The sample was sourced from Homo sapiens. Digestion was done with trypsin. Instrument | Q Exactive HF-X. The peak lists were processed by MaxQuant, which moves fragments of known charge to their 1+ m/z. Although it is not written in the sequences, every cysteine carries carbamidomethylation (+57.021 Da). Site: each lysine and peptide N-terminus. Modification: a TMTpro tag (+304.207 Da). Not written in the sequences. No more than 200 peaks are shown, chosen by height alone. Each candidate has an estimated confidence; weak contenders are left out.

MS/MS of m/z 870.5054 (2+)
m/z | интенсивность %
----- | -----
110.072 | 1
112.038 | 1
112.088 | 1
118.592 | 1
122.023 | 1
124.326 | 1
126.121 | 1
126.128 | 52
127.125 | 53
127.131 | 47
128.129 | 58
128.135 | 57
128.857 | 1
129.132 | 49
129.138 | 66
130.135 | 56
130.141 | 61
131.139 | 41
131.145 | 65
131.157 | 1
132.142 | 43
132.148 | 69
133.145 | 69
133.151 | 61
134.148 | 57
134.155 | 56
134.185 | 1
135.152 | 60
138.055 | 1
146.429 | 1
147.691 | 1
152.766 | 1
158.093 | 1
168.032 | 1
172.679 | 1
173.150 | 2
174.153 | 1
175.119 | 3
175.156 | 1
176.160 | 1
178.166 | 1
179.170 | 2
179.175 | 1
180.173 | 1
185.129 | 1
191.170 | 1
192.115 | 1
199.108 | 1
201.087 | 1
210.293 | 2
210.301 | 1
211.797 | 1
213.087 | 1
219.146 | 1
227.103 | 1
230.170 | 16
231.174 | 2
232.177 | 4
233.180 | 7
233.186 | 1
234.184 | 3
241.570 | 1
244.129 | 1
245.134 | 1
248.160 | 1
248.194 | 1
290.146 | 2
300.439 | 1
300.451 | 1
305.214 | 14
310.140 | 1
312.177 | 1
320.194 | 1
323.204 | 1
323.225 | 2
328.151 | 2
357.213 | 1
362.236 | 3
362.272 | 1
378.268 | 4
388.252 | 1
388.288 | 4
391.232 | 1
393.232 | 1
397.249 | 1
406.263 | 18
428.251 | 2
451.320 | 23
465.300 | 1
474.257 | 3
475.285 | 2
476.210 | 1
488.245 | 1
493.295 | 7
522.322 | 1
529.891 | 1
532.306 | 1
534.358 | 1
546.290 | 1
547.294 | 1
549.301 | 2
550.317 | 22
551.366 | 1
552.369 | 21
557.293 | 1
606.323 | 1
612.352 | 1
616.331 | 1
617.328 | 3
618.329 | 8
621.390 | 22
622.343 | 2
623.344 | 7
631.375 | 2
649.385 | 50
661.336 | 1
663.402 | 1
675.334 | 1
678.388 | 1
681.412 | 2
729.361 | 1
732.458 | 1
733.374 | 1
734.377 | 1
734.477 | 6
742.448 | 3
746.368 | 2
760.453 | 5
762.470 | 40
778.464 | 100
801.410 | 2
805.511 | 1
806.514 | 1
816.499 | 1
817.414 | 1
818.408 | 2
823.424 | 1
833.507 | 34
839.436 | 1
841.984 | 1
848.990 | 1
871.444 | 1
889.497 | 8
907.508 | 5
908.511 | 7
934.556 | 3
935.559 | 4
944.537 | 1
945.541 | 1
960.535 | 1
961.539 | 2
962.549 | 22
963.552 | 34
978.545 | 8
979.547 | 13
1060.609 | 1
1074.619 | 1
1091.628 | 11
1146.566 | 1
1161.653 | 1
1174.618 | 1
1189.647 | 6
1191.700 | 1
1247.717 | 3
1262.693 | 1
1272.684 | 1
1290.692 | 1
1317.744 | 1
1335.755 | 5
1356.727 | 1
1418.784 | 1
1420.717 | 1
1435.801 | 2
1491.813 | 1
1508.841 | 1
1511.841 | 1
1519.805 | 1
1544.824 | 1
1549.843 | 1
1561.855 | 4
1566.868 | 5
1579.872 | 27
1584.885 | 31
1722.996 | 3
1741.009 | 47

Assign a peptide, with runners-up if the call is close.
TSGVIAEPETK
Reliability: high, 99%
Alternatives: -

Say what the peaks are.
ion	m/z
y1	451.320
y2	552.369
y3	681.412
y4	778.464
y5	907.508
y6	978.545
y7	1091.628
y9	1247.717
b1	406.263
b2	493.295
b3	550.317
b4	649.385
b5	762.470
b6	833.507
b7	962.549
y2-H2O	534.358
y3-H2O	663.402
y4-H2O	760.453
y5-H2O	889.497
y6-H2O	960.535
b2-H2O	475.285
b3-H2O	532.306
b4-H2O	631.375
b7-H2O	944.537
a1	378.268
a2	465.300
a3	522.322
a4	621.390
a5	734.477
a6	805.511
a7	934.556
int. IA	185.129
int. EP-CO	199.108
int. AE	201.087
int. EP	227.103
int. SGV	244.129
int. PET-H2O	310.140
int. PET	328.151
int. SGVI	357.213
intact tag	305.214
tag reporter	126.121
tag reporter	126.128
tag reporter	127.125
tag reporter	127.131
tag reporter	128.129
tag reporter	128.135
tag reporter	129.132
tag reporter	129.138
tag reporter	130.135
tag reporter	130.141
tag reporter	131.139
tag reporter	131.145
tag reporter	132.142
tag reporter	132.148
tag reporter	133.145
tag reporter	133.151
tag reporter	134.148
tag reporter	134.155
tag reporter	135.152
int. SGV 13C	245.134